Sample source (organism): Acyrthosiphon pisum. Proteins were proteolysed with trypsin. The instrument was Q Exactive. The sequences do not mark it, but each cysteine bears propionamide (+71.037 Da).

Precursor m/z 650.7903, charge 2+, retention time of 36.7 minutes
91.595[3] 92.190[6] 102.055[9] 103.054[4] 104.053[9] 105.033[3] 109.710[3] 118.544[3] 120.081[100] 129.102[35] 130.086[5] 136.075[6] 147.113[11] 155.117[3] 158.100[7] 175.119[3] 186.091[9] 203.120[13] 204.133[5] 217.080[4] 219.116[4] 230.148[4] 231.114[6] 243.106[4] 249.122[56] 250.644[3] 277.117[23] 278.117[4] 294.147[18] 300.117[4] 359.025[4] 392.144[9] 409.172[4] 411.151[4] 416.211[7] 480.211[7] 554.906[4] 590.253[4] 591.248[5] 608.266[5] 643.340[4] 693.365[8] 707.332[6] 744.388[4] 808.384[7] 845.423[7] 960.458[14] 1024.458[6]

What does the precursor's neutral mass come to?
Neutral mass = 2 × (m/z − 1.00728) = 1299.566 Da.

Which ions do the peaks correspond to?
147.113 is y1 +K, 294.147 is y2 +M[Oxidation], 409.172 is y3 +D, 480.211 is y4 +A, 608.266 is y5 +Q, 707.332 is y6 +V, 808.384 is y7 +T, 1024.458 is y9 +DT, 277.117 is b2 +FE, 392.144 is b3 +D, 129.102 is y1-H2O, 130.086 is y1-NH3, 230.148 is y2-CH4SO, 416.211 is y4-CH4SO, 590.253 is y5-H2O, 643.340 is y6-CH4SO, 744.388 is y7-CH4SO, 960.458 is y9-CH4SO, 249.122 is a2, 217.080 is internal DT, 102.055 is imm. E, 104.053 is imm. M, 120.081 is imm. F

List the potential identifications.
FEDTTVQADM[Oxidation]K
Confidence: confident

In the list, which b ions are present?
b2 and b3.

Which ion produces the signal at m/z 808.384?
m/z 808.384, ion y7, the last 7 residues (TVQADMK), charge 1+.

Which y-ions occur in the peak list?
y1, y2, y3, y4, y5, y6, y7 and y9.